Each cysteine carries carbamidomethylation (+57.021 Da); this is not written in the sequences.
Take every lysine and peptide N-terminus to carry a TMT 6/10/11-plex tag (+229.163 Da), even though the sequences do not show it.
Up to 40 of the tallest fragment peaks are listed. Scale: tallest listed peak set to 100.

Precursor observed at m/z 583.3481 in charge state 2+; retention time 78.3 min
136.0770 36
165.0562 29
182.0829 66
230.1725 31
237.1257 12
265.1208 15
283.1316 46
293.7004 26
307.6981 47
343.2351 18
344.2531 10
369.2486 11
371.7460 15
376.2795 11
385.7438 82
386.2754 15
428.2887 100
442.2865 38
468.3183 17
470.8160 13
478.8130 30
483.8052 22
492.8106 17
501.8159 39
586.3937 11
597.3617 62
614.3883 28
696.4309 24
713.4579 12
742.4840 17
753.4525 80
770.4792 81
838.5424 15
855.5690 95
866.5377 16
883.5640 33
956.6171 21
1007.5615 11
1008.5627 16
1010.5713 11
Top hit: RVEVGLTY
Confidence: 99%
Modified residues: only the fixed ones | Molecular formula: C50[13C]4H89N12[15N]O15 | Mass error: +9.5 ppm | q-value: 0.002 | From protein: Small ribosomal subunit protein uS13 (rpsM, B8G1Z1) | Taxon: Desulfitobacterium hafniense | Measured neutral mass: 1164.682 Da | Termini: one end was not made by the enzyme
Ions assigned: 136.0770 is Y immonium, 182.0829 is y1, 230.1725 is intact tag, 265.1208 is y2-H2O, 283.1316 is y2, 385.7438 is b5^2+, 386.2754 is b1, 442.2865 is b6^2+, 468.3183 is b2-NH3, 483.8052 is b7-H2O^2+, 492.8106 is b7^2+, 586.3937 is a3, 597.3617 is b3-NH3, 614.3883 is b3, 696.4309 is b4-NH3, 713.4579 is b4, 742.4840 is a5, 753.4525 is b5-NH3, 770.4792 is b5, 855.5690 is a6, 866.5377 is b6-NH3, 883.5640 is b6

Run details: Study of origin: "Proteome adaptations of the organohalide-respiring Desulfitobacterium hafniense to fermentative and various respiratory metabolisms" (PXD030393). Species of origin: Desulfitobacterium hafniense DCB-2. The sample: strain: DCB-2; material: cells; extract: OFF-Gel peptide fraction; fraction: 06. The digest was prepared with trypsin. Instrument and fragmentation method: Orbitrap Fusion Lumos, HCD.